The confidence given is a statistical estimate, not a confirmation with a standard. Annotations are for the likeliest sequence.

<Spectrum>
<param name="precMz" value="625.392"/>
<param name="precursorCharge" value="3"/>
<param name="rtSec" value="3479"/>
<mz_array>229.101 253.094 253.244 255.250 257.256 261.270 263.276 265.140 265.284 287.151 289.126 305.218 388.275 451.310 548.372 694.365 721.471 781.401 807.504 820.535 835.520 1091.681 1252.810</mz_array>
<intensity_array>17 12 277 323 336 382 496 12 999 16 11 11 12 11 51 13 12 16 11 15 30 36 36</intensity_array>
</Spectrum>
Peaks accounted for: y2+ +PK[TMTpro] at 548.372, b4+ at 694.365, b5+ +S at 781.401
Putative peptide: [TMTpro]-SQSSSIK[TMTpro]PK[TMTpro]
P(correct): 0.90
Modifications: a TMTpro tag on the N-terminus, a TMTpro tag on K7 and a TMTpro tag on K9; Elemental formula: C64[13C]21H147N15[15N]6O24; Calculated mass: 1873.1454 Da; Explained intensity: 3%; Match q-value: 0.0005; Order not fixed by the main ion series: S1-S4, I6-K7, P8-K9

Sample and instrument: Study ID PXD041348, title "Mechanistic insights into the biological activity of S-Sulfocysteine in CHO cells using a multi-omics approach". The material is from Cricetulus griseus. Experimental condition: run type: fraction series; strain: CHO-K1 GS; material: cells; extract: tryptic peptides, high pH reversed-phase fraction; fraction: fraction 4. Peptides were generated by digestion with trypsin. Data were collected on timsTOF Pro.